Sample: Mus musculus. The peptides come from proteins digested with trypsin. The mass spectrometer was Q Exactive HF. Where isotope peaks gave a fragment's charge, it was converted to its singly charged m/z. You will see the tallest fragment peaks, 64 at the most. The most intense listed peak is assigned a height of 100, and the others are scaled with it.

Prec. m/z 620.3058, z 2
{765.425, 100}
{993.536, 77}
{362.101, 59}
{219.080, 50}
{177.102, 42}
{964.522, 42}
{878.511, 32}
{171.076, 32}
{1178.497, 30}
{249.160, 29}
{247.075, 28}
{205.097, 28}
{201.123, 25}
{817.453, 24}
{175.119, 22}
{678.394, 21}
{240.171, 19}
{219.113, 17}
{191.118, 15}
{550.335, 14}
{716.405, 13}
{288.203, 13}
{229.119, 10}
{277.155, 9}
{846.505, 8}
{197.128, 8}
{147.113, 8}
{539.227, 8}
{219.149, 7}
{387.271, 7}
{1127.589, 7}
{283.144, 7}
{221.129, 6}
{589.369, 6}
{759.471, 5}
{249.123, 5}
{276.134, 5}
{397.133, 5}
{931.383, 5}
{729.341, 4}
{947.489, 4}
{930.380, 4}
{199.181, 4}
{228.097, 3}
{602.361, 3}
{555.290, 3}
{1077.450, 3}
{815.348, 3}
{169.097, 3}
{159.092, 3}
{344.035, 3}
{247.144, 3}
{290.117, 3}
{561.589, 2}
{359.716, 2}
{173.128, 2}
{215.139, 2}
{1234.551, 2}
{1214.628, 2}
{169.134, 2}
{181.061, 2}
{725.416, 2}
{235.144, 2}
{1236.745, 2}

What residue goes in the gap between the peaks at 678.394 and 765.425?
Measured gap 87.031 versus residue mass 87.032: a match to serine (S).

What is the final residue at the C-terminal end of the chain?
That is arginine (R).

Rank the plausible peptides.
DMDLSQYVIR (confidence 99%)

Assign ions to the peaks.
ion	m/z
y6	765.425
y8	993.536
b3	362.101
a2	219.080
y7	878.511
b2	247.075
int LS	201.123
y1	175.119
y5	678.394
y4	550.335
y2	288.203
int DL	229.119
y3	387.271
int LS-CO	173.128

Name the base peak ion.
Peak m/z 765.425 -> y6: the last 6 residues (SQYVIR), charge 1+.

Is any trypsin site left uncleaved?
The peptide contains none.

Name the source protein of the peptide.
RNA cytidine acetyltransferase (Nat10, Q8K224), residues 957 to 966.

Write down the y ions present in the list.
y1, y2, y3, y4, y5, y6, y7 and y8.